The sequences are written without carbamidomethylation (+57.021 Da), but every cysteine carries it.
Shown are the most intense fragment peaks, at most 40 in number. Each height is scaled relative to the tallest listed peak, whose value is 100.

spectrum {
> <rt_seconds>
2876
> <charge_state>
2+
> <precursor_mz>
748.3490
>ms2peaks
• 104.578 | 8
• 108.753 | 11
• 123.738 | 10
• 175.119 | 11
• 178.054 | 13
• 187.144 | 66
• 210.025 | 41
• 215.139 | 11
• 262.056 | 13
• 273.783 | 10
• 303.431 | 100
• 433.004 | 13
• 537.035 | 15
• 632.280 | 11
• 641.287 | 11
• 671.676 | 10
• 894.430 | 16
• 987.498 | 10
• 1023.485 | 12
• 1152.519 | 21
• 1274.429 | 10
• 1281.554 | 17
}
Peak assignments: a2 187.144 | y9 1152.519 | y10 1281.554 | y7 894.430 | y8 1023.485 | y10++ 641.287 | b2 215.139 | y10-H2O++ 632.280 | y1 175.119
Proposed sequence: TLEEEDEEAFKR, probability 90%
Calculated mass: 1494.6838 Da
Precursor mass error: -0.2 ppm
Matched intensity: 40%
Backbone bonds with an ion: 5 of 11
Protein match: Large ribosomal subunit protein uL18 (Dvir\GJ15046, A0A0Q9WH39)
Location: 210-221
Species: Drosophila virilis
Neutral mass: 1494.683 Da
Residues the ladder does not order: T1-L2, D6-K11

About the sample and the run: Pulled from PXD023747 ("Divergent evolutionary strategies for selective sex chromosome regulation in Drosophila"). The analysed material came from Drosophila virilis. Conditions of this sample: treatment: FLAG pull-down of MSL2vir-FLAG; extract: anti-FLAG affinity purification, on-bead tryptic digest. Digestion: trypsin. How were the spectra acquired? On Q Exactive HF, using HCD.